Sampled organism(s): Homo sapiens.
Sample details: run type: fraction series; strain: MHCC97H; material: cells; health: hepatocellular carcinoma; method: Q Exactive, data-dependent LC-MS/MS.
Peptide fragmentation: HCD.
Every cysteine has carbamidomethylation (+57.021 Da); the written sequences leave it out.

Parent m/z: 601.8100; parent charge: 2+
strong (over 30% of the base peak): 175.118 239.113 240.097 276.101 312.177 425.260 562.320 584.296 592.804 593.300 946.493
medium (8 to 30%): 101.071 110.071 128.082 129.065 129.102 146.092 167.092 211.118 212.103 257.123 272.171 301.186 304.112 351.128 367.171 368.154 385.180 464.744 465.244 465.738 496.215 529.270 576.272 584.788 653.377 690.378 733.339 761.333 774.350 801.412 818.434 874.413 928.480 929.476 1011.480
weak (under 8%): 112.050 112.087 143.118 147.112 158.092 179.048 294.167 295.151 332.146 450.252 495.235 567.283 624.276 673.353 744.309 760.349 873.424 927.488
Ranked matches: {"QQQQQHLHR": "near certain"}
Modified residues: none
Elemental formula: C49H79N21O15
Calculated monoisotopic mass: 1201.6065 Da
Error: -0.8 ppm
Protein's organism: Homo sapiens
Measured neutral mass: 1201.605 Da
Residues whose order the peaks leave open: none
Peak identities:
ion	m/z
y1+	175.12
y2+	312.18
y3+	425.26
y4+	562.32
y5+	690.38
y6+	818.43
y7+	946.49
b2+	257.12
b3+	385.18
y1-NH3+	158.09
y2-H2O+	294.17
y2-NH3+	295.15
y5-NH3+	673.35
y6-NH3+	801.41
y8-NH3++	529.27
b2-H2O+	239.11
b2-NH3+	240.10
b3-H2O+	367.17
b3-NH3+	368.15
b4-NH3+	496.22
b5-NH3+	624.28
b6-H2O+	760.35
b6-NH3+	761.33
b7-H2O+	873.42
b7-NH3+	874.41
b8-NH3+	1011.48
a1+	101.07
parent-H2O++	592.80
parent-NH3++	593.30
imm(H)	110.07
imm(R-NH3)	112.09